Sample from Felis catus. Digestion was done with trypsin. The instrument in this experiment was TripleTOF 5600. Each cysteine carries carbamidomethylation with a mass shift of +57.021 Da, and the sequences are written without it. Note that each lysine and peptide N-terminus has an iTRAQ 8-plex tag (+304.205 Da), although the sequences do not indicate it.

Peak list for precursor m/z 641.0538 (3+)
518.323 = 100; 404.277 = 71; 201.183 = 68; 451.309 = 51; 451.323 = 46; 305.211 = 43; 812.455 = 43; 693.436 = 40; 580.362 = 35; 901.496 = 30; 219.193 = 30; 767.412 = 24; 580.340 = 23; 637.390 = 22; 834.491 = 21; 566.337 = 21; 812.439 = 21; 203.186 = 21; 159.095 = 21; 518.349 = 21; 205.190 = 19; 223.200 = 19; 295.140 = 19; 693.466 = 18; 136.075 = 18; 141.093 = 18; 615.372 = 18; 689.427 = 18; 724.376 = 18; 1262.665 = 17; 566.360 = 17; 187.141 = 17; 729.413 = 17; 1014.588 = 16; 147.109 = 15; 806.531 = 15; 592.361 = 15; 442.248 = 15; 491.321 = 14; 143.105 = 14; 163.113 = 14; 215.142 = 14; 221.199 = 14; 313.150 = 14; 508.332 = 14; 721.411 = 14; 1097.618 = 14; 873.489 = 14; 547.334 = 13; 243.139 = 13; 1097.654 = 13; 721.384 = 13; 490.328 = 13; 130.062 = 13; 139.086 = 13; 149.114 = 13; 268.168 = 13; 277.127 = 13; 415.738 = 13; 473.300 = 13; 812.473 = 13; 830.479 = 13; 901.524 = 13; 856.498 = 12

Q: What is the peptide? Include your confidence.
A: VNPNTALTLLEK (prob. 99%)

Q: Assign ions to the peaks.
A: 451.323 [y1]; 580.362 [y2]; 693.436 [y3]; 806.531 [y4]; 404.277 [b1]; 518.323 [b2]; 615.372 [b3]; 729.413 [b4]; 830.479 [b5]; 901.496 [b6]; 1014.588 [b7]; 812.455 [b5-18]; 1097.618 [b8-18]; 490.328 [a2]; 295.140 [int(PNT-18)]; 313.150 [int(PNT)]; 305.211 [tag ion]

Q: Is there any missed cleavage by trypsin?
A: It has none.

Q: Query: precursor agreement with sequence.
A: Expected m/z 641.0575; deviation -5.7 ppm.

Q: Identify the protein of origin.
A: Exocyst complex component (EXOC6, A0ABI7XH93), residues 759 to 770.

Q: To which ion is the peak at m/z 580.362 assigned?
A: The peak at m/z 580.362 is y2: the last 2 residues (EK), charge 1+.